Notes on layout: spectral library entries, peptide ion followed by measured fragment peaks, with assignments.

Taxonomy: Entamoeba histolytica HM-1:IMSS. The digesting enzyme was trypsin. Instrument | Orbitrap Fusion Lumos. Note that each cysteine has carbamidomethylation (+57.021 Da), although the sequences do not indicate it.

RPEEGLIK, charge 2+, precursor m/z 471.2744
101.071 = 9,
102.055 = 10 "imm E",
113.071 = 23,
115.086 = 6,
120.080 = 5,
124.039 = 84,
129.066 = 10,
129.102 = 100 "y1-H2O",
130.086 = 64 "y1-NH3",
136.076 = 16,
141.066 = 24,
143.117 = 5,
145.061 = 6,
147.113 = 99 "y1",
157.108 = 4,
169.133 = 4,
175.119 = 8,
186.124 = 16,
188.038 = 17,
197.129 = 11,
205.064 = 8,
215.138 = 5,
216.098 = 5,
230.096 = 7,
244.165 = 9,
244.213 = 14,
258.090 = 15,
260.086 = 5,
260.197 = 17 "y2",
282.669 = 5,
287.171 = 8,
300.203 = 11,
315.130 = 6,
317.218 = 16,
327.673 = 7,
328.174 = 13,
403.162 = 4,
429.890 = 4,
430.225 = 10,
446.260 = 10,
449.233 = 12,
449.568 = 6,
462.268 = 6 "prec-H2O++",
462.763 = 5 "prec-NH3++",
509.758 = 10,
510.257 = 17,
510.758 = 20,
512.243 = 6 "b4",
515.238 = 5,
517.292 = 5,
569.267 = 29 "b5",
574.319 = 20,
603.312 = 5,
649.258 = 5,
654.357 = 30 "a6",
661.352 = 37,
662.353 = 43,
682.351 = 81 "b6",
760.414 = 8,
761.422 = 12,
767.439 = 40 "a7",
795.435 = 36 "b7",
921.451 = 7,
923.451 = 7
Confidence: very high

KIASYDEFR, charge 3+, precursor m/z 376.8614
119.049 = 3,
120.081 = 26 "imm F",
129.102 = 25,
130.086 = 7,
136.076 = 100 "imm Y",
147.113 = 18,
153.102 = 3,
155.118 = 3,
156.592 = 4,
158.092 = 7 "y1-NH3",
171.113 = 7,
173.128 = 4,
175.119 = 24 "y1",
191.118 = 3,
191.626 = 5 "b4-H2O++",
193.097 = 8,
197.165 = 3,
199.180 = 14,
200.139 = 5,
201.123 = 3,
214.129 = 2,
217.082 = 3 "internal DE-CO",
221.145 = 18,
223.108 = 4 "internal SY-CO",
242.150 = 3,
244.213 = 37,
245.077 = 3 "internal DE",
247.144 = 3,
249.160 = 5,
251.103 = 4 "internal SY",
256.651 = 3,
262.139 = 15,
279.097 = 5 "internal YD",
298.921 = 4,
300.203 = 4,
305.160 = 4 "y2-NH3",
311.189 = 10,
312.177 = 17,
313.223 = 4 "b3",
322.187 = 28 "y2",
341.193 = 2,
349.198 = 33,
367.282 = 14,
372.260 = 5 "a4",
375.234 = 3,
382.246 = 6 "b4-H2O",
395.696 = 4,
400.255 = 8 "b4",
411.246 = 8,
433.220 = 7 "y3-H2O",
451.230 = 19 "y3",
512.293 = 16,
514.301 = 5,
528.248 = 3,
548.245 = 4 "y4-H2O",
566.257 = 21 "y4",
582.361 = 3,
599.387 = 3,
604.354 = 3,
609.309 = 3,
627.321 = 17,
638.350 = 3,
764.393 = 3,
790.381 = 5
Confidence: very high

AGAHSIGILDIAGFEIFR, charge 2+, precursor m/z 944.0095
164.082 = 5,
175.119 = 16 "y1",
181.108 = 4 "internal AH-CO",
187.144 = 6,
201.123 = 5 "internal SI",
209.103 = 5 "internal AH",
212.103 = 4,
215.139 = 6 "internal EI-CO",
221.104 = 3,
225.098 = 12 "internal HS",
229.118 = 3 "internal LD",
243.134 = 4 "internal EI",
244.213 = 15,
266.124 = 3 "internal GAH",
296.136 = 3 "internal AHS",
300.203 = 9,
309.167 = 36 "a4",
322.187 = 4 "y2",
337.162 = 41 "b4",
378.188 = 4,
379.172 = 4,
396.199 = 12 "a5",
403.196 = 4,
406.184 = 26 "b5-H2O",
424.194 = 50 "b5",
435.272 = 9 "y3",
491.273 = 7,
508.287 = 3,
509.283 = 12 "a6",
519.267 = 26 "b6-H2O",
537.278 = 16 "b6",
576.289 = 8 "b7-H2O",
577.274 = 5,
594.299 = 24 "b7",
679.391 = 7 "a8",
689.372 = 6 "b8-H2O",
690.358 = 6,
707.383 = 16 "b8",
755.952 = 4,
758.415 = 5,
768.404 = 12 "y6",
779.369 = 5,
805.383 = 12,
820.469 = 6 "b9",
835.458 = 6 "y15-H2O++",
835.959 = 8 "y15-H2O++ isotope",
839.440 = 17 "y7",
844.462 = 13 "y15++",
878.439 = 9,
904.452 = 8,
932.479 = 6,
935.005 = 13 "prec-H2O++",
935.502 = 24 "b10",
952.524 = 37 "y8",
1045.568 = 6,
1048.578 = 5 "b11",
1067.551 = 25 "y9",
1180.636 = 48 "y10",
1201.691 = 6,
1293.720 = 15 "y11",
1350.740 = 100 "y12",
1463.825 = 44 "y13",
1533.842 = 4 "y14-NH3",
1550.857 = 59 "y14"
Confidence: very high

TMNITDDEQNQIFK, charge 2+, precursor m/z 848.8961
155.118 = 3,
157.097 = 39,
174.160 = 2,
175.119 = 25,
183.113 = 5,
185.092 = 2,
200.139 = 42 "internal NI-CO",
205.100 = 51 "a2",
215.139 = 3 "internal IT",
228.134 = 12 "internal NI",
233.095 = 44 "b2",
243.108 = 5 "internal QN",
244.213 = 7,
246.091 = 8 "internal MN",
288.203 = 29,
294.181 = 19 "y2",
300.203 = 3,
311.171 = 3 "internal NIT-H2O",
312.155 = 2,
319.143 = 2 "a3",
329.130 = 2 "b3-H2O",
329.182 = 5 "internal NIT",
347.138 = 56 "b3",
354.141 = 2,
356.193 = 3 "internal NQI",
359.240 = 100,
371.167 = 3 "internal QNQ",
407.265 = 8 "y3",
415.200 = 2,
432.228 = 8 "a4",
460.222 = 6 "b4",
472.324 = 48,
518.297 = 3 "y4-NH3",
535.324 = 6 "y4",
561.269 = 2 "b5",
585.408 = 22,
589.209 = 3,
615.235 = 2,
632.338 = 2 "y5-NH3",
649.366 = 10 "y5",
703.248 = 3,
720.281 = 3,
730.263 = 3,
760.400 = 3 "y6-NH3",
768.472 = 5,
777.426 = 7 "y6",
813.296 = 2,
814.285 = 4,
831.307 = 8,
843.347 = 2,
888.455 = 3 "y7-H2O",
906.467 = 10 "y7",
927.368 = 3,
944.394 = 6,
1021.494 = 14 "y8",
1074.558 = 6,
1119.496 = 3 "y9-NH3",
1136.520 = 25 "y9",
1219.560 = 3 "y10-H2O",
1220.548 = 7 "y10-NH3",
1237.569 = 68 "y10",
1350.653 = 12 "y11",
1447.671 = 5 "y12-NH3",
1464.696 = 12 "y12"
Confidence: very high